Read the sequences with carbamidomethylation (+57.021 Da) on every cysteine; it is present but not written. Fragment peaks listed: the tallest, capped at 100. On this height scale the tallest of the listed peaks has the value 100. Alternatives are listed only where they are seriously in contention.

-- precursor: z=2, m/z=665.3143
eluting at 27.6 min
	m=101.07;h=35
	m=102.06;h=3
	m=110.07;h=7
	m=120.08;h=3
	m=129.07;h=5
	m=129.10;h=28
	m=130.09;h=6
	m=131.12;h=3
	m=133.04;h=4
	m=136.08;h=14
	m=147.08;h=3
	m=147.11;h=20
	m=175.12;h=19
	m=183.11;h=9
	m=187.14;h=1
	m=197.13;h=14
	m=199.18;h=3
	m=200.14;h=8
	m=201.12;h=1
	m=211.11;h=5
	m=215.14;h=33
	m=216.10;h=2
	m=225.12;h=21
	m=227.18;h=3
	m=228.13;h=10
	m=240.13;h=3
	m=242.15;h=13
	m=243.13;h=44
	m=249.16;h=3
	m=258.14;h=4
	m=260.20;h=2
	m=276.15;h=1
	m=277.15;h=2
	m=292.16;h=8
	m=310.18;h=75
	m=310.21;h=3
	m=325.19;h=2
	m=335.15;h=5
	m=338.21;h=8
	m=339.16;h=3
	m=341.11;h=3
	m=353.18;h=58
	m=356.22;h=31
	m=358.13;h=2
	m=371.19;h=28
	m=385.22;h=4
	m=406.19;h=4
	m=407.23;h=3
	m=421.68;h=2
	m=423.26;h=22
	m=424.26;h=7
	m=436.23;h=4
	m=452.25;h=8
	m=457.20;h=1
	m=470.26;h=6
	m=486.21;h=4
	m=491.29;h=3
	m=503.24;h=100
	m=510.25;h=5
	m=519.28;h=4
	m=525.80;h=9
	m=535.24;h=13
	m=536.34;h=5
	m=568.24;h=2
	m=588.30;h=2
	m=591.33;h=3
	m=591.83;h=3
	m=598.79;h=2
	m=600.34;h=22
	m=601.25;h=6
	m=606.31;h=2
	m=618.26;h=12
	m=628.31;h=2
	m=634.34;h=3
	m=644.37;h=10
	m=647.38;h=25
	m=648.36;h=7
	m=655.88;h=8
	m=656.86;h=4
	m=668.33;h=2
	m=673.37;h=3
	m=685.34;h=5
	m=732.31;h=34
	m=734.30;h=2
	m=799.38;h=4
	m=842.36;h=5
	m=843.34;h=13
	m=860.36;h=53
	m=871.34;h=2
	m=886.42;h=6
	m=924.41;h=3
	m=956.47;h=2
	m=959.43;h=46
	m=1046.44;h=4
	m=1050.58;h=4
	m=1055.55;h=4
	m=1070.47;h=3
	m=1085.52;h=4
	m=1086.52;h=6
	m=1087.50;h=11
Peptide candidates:
1. ELQVQNDPACR, near certain, 99%
Modifications: only the fixed ones | Elemental formula: C53H88N18O20S | Calculated mass: 1328.6143 Da | Mass error: -0.2 ppm | Cleavages seen: 9 of 10
Ions assigned: y1 175.12, y2 335.15, y3 406.19, y4 503.24, y5 618.26, y6 732.31, y7 860.36, y8 959.43, y9 1087.50, b2 243.13, b3 371.19, b4 470.26, y4-NH3 486.21, y7-H2O 842.36, y7-NH3 843.34, y7-H2O++ 421.68, y9-NH3 1070.47, y9-H2O++ 535.24, b2-H2O 225.12, b3-H2O 353.18, b4-H2O 452.25, a1 102.06, a2 215.14, int(QV-CO) 200.14, int(QV) 228.13, int(LQ) 242.15, int(QND) 358.13, int(VQND) 457.20, immonium Q 101.07, immonium C(cam) 133.04

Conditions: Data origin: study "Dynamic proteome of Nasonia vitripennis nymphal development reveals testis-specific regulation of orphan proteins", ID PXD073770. This one is from Nasonia vitripennis. Protease: trypsin. MS used: Q Exactive HF.